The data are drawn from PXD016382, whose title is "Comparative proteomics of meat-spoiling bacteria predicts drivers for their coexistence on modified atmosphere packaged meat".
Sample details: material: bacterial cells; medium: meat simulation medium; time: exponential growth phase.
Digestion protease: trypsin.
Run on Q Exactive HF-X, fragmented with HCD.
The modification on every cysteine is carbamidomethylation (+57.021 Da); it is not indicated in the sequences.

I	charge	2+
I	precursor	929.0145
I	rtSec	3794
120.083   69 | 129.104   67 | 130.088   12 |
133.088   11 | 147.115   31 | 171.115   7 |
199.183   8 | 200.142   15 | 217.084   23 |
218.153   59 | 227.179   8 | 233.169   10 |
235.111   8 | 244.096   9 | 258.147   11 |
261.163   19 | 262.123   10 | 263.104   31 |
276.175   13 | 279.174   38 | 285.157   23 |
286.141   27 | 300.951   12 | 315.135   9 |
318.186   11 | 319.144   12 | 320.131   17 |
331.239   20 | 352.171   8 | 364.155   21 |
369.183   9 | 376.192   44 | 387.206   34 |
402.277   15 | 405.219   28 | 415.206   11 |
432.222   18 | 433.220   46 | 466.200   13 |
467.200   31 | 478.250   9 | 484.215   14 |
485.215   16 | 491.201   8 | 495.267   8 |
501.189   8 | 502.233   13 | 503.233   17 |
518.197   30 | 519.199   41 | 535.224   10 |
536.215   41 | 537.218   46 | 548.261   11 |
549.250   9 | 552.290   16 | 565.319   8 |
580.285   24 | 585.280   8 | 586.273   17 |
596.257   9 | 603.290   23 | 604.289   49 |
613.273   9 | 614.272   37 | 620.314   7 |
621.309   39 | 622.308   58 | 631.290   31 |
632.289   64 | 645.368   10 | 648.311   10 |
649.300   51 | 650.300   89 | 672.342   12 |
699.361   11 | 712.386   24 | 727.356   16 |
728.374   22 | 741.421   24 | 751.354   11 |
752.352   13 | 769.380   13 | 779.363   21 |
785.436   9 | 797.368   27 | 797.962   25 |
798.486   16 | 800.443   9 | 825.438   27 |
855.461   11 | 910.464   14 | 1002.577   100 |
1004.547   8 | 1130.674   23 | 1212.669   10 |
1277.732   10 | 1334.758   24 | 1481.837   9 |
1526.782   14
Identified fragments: 120.083 is immonium F; 129.104 is y1-H2O; 130.088 is y1-NH3; 147.115 is y1; 200.142 is y2-H2O; 218.153 is y2; 235.111 is a2; 263.104 is b2; 315.135 is internal NEA; 318.186 is internal IFG; 331.239 is y3; 352.171 is internal FGF; 376.192 is b3; 402.277 is y4; 552.290 is a5; 580.285 is b5; 645.368 is y6; 672.342 is internal PFINEA; 699.361 is a6; 727.356 is b6; 728.374 is b12++; 741.421 is y13++; 797.962 is y14++; 1002.577 is y9; 1130.674 is y10; 1212.669 is b10; 1277.732 is y11; 1334.758 is y12; 1481.837 is y13; 1526.782 is b13
Hits:
* FDIFGFKPFINEAIAK - 99%
Chemical formula: C92H133N19O22
Theoretical neutral mass: 1855.9873 Da
Share of listed intensity explained: 34%
Neutral mass: 1856.014 Da